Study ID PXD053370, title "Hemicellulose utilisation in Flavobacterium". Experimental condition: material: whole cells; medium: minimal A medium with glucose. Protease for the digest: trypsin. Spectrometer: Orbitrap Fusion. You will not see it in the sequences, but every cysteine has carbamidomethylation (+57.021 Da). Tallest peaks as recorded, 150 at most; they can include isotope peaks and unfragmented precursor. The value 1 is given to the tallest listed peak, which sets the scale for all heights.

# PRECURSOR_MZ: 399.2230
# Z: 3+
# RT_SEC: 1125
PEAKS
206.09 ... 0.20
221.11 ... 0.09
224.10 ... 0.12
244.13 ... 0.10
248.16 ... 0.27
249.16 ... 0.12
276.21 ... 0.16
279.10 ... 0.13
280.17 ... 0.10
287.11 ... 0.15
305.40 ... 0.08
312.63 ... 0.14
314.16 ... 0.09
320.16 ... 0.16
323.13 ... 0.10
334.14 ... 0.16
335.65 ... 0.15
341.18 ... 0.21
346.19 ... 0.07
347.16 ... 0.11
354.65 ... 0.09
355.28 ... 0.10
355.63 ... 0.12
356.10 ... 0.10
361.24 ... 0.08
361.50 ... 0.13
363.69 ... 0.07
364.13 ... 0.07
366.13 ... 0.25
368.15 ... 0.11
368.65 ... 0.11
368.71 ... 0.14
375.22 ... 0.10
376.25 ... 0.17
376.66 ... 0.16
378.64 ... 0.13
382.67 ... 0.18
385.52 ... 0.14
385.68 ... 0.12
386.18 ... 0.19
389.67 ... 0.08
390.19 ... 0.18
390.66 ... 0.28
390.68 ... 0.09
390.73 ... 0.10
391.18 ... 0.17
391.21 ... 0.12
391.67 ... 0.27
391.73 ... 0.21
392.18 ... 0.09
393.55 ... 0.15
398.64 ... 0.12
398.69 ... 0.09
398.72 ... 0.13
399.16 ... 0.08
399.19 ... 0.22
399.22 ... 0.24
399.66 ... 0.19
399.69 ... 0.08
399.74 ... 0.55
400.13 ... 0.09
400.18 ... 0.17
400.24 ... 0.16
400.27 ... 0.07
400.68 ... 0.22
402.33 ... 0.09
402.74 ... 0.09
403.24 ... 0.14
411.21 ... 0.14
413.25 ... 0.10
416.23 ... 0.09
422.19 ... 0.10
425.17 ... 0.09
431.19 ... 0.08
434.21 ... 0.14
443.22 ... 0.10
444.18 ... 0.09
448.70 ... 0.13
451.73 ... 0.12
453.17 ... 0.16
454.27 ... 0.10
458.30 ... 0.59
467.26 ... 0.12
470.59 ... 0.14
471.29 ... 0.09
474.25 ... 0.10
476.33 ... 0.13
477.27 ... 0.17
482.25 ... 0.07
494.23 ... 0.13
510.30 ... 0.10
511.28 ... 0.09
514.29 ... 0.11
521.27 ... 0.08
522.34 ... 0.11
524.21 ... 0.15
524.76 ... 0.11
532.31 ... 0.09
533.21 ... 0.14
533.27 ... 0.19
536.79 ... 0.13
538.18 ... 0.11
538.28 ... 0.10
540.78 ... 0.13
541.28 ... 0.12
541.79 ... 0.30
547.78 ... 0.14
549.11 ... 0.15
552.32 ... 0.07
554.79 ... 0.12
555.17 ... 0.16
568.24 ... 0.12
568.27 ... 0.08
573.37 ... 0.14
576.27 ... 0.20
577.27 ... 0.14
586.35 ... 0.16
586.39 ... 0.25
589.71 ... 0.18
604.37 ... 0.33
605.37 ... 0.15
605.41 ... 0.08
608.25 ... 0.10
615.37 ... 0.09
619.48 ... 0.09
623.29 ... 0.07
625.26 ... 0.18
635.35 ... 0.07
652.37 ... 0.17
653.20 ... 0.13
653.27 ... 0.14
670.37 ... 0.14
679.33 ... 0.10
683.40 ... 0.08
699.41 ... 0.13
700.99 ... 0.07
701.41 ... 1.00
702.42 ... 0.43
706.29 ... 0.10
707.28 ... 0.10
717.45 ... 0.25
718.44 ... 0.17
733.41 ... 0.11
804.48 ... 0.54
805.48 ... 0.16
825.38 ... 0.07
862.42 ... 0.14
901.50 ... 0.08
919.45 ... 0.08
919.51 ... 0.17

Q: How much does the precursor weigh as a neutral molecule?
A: 1194.647 Da [(m/z − 1.00728) × 3].

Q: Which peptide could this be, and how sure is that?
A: IYDSLEVTKK, 0.99

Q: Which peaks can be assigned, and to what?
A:
| m/z | ion |
|---|---|
| 376.25 | y3 |
| 604.37 | y5 |
| 717.45 | y6 |
| 804.48 | y7 |
| 402.74 | y7++ |
| 919.51 | y8 |
| 541.79 | y9++ |
| 392.18 | b3 |
| 458.30 | y4-NH3 |
| 586.35 | y5-H2O |
| 901.50 | y8-H2O |
| 533.27 | y9-NH3++ |
| 393.55 | precursor-NH3+++ |
| 605.37 | y5 13C |
| 805.48 | y7 13C |

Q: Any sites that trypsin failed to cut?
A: The sequence shows 1: after K9.

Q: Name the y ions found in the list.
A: y3, y5, y6, y7, y8 and y9.

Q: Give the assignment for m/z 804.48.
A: m/z 804.48 is y7: the last 7 residues (SLEVTKK), charge 1+.